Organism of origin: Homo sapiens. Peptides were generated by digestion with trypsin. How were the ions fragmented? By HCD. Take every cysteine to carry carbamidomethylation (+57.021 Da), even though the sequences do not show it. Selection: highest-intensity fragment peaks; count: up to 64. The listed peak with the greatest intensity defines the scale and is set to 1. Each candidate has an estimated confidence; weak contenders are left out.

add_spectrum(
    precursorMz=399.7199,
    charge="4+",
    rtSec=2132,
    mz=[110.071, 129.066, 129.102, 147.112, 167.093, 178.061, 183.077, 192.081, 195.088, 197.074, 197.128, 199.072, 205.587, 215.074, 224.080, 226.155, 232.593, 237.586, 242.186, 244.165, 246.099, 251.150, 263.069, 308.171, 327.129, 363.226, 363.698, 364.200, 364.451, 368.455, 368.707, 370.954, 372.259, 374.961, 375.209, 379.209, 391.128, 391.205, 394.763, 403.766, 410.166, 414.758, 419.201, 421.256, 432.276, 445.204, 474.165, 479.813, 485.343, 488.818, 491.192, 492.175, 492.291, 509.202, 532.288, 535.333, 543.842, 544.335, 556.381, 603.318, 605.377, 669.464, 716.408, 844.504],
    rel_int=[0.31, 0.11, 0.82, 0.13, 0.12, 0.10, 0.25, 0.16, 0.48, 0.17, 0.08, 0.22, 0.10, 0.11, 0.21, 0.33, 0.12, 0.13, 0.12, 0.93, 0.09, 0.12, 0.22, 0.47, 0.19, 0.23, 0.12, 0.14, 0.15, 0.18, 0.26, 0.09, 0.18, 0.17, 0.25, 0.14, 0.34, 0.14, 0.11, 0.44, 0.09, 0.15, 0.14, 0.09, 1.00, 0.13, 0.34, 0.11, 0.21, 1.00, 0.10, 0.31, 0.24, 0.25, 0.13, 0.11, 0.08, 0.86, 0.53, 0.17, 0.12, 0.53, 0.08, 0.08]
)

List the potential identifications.
M[+15.9949]DQTQLGHLALKPK
Estimated confidence: 99%

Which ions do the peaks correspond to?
[(110.07, "immonium H"), (129.10, "y(1)-H2O"), (147.11, "y(1)"), (167.09, "internal-GH-CO"), (195.09, "internal-GH"), (199.07, "b(2)-CH4SO"), (226.16, "y(2)-H2O"), (242.19, "internal-LK"), (244.17, "y(2)"), (251.15, "internal-HL"), (263.07, "b(2)"), (308.17, "internal-LGH"), (327.13, "b(3)-CH4SO"), (372.26, "y(3)"), (379.21, "internal-GHLA"), (391.13, "b(3)"), (403.77, "y(7)^2"), (421.26, "internal-LGHL"), (432.28, "y(8)^2"), (474.17, "b(4)-H2O"), (485.34, "y(4)"), (488.82, "y(9)^2"), (492.18, "b(4)"), (544.34, "y(10)-NH3^2"), (556.38, "y(5)"), (669.46, "y(6)")]

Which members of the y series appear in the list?
y1, y2, y3, y4, y5, y6, y7, y8 and y9.

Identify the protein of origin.
Circadian-associated transcriptional repressor (CIART, Q8N365), residues 232 to 245.

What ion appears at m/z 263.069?
Ion: b(2). m/z: 263.069. Corresponds to the first 2 residues (MD), charge 1+.